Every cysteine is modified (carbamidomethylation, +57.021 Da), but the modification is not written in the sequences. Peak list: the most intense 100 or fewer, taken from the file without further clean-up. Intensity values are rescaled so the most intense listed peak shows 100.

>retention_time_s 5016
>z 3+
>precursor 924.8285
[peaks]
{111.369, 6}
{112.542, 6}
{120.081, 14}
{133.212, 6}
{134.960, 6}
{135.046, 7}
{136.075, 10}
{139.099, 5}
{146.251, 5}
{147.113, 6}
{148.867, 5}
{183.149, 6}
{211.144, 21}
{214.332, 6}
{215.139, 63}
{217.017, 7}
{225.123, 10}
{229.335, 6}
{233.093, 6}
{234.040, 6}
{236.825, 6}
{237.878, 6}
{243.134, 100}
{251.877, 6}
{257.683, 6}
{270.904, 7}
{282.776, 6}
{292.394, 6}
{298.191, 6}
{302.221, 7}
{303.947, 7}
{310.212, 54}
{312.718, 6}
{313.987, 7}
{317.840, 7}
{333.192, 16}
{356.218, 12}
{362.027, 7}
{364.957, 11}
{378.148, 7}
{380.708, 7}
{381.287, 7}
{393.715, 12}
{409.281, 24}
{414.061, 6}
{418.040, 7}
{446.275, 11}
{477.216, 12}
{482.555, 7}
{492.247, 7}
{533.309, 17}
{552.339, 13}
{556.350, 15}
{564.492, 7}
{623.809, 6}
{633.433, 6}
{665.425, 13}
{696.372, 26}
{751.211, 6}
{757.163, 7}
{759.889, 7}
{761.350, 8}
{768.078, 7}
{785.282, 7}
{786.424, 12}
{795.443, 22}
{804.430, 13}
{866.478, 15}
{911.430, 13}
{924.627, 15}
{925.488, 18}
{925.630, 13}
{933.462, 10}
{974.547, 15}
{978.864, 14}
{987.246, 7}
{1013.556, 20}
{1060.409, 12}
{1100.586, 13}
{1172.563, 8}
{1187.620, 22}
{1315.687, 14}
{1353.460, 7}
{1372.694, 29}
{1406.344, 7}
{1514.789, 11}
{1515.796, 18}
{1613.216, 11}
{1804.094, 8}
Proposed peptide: ELIPLVVFM(ox)TVAAGGASSFAVYSLWK [very high]
Formula: C132H202N28O35S
Precursor mass error: +1.0 ppm
Protein match: Normal mucosa of esophagus-specific gene 1 protein (NMES1, Q9C002)
Protein positions: 12-37
Species: Homo sapiens
Neutral mass: 2771.464 Da
Explained peaks: imm F (120.081) | imm Y (136.075) | y1 (147.113) | int. IP-CO (183.149) | int. IP (211.144) | a2 (215.139) | b2-H2O (225.123) | b2 (243.134) | int. PLV (310.212) | y2 (333.192) | b3 (356.218) | int. PLVV (409.281) | y3 (446.275) | y4 (533.309) | int. PLVVF (556.350) | b6 (665.425) | y5 (696.372) | y6 (795.443) | y7 (866.478) | y8 (1013.556) | y9 (1100.586) | y10 (1187.620) | y12 (1315.687) | y13 (1372.694) | y15 (1514.789) | y15 13C (1515.796)

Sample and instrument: Derived from Homo sapiens. The protein sample was treated with trypsin for digestion. Ion dissociation was performed by HCD.